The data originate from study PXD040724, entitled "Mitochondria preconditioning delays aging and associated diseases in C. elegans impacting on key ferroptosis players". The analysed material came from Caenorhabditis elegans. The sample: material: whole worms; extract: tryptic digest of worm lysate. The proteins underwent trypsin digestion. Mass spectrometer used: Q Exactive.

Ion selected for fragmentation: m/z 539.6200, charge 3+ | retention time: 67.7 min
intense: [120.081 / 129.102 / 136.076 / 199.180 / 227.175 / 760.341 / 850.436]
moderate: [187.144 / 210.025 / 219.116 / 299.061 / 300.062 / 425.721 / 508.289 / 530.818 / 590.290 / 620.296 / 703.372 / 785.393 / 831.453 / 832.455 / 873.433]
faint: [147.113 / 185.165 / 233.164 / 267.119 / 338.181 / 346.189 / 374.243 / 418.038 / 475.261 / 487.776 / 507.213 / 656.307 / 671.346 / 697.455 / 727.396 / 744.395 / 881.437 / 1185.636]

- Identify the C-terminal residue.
  It is arginine (R).

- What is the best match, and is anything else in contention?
  MTHHLVLNYGLYR
Confidence: confident, 99%

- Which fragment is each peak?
  y2 = 338.181, y4 = 508.289, y5 = 671.346, y6 = 785.393, b4 = 507.213, b5 = 620.296, b7 = 832.455, y7-NH3 = 881.437, imm. Y = 136.076

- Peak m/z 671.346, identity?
  m/z 671.346 is due to y5, that is, the last 5 residues (YGLYR), charge 1+.